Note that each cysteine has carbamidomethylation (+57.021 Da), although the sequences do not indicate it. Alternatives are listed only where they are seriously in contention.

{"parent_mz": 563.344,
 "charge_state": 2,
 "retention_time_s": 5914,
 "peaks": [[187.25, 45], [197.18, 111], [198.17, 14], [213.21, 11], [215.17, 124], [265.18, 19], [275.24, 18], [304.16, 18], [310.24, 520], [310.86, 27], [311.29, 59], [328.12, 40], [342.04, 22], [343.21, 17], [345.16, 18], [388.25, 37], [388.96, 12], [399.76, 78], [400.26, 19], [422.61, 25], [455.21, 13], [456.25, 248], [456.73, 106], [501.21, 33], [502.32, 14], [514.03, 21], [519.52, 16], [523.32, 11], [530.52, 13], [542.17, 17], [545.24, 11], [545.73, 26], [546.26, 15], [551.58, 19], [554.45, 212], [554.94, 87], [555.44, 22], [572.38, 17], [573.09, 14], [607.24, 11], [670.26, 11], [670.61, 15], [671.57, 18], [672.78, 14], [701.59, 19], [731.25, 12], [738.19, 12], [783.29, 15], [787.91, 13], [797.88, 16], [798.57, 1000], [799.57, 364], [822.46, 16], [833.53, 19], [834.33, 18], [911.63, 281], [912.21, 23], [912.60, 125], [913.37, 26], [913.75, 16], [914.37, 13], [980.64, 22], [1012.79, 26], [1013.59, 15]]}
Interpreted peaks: 187.25 -> a2; 197.18 -> b2-H2O; 215.17 -> b2; 310.24 -> b3-H2O; 328.12 -> b3; 388.25 -> y4; 399.76 -> y8++; 456.25 -> y9++; 501.21 -> y5; 502.32 -> y5 13C; 798.57 -> y8; 799.57 -> y8 13C; 911.63 -> y9; 1012.79 -> y10; 1013.59 -> y10 13C
Possible sequences:
1. LTLPEALLGAK, probability 0.99
Modified residues: none
Monoisotopic mass: 1124.6805 Da
Share of listed intensity explained: 69%
Species: Prymnesium parvum

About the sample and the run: The specimen is from Prymnesium parvum. Conditions of this sample: strain: 12B1; material: lyophilized cell pellet; extract: tryptic peptides (urea/SDS lysate). Protein cleavage by trypsin. Instrument: Orbitrap Fusion (fragmentation by CID). Fragment tolerance: 0.5 m/z.